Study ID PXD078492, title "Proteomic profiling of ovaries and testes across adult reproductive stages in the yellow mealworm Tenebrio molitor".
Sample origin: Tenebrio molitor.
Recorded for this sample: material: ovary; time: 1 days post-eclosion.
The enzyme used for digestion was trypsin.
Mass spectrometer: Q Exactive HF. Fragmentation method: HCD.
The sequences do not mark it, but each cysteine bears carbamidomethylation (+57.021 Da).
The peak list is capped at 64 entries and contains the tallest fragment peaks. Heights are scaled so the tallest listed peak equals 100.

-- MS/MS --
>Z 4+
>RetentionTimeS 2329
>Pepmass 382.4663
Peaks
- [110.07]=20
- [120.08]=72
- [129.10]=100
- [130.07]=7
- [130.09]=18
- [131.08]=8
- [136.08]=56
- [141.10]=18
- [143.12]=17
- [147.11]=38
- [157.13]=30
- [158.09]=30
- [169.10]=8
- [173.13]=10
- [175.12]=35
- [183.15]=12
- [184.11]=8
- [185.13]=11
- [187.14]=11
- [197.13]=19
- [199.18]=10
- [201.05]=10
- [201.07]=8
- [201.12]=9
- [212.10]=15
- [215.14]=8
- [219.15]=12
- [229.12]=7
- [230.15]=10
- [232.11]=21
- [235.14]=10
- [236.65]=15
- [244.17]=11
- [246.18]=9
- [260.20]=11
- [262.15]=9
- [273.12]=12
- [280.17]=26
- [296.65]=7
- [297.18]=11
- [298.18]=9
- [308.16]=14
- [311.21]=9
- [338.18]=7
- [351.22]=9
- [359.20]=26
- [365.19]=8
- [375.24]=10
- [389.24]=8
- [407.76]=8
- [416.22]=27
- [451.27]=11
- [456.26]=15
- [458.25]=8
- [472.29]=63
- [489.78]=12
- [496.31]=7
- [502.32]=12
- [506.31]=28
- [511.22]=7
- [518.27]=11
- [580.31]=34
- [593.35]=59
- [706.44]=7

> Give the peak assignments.
175.12	y1 +R
262.15	y2 +S
375.24	y3 +L
472.29	y4 +P
236.65	y4++
351.22	y6++ +TK
407.76	y7++ +I
158.09	y1-NH3
280.17	internal-PLS-H2O
298.18	internal-PLS
110.07	imm H
136.08	imm Y

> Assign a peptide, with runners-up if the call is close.
#1 NQYHGLITKPLSR - 0.99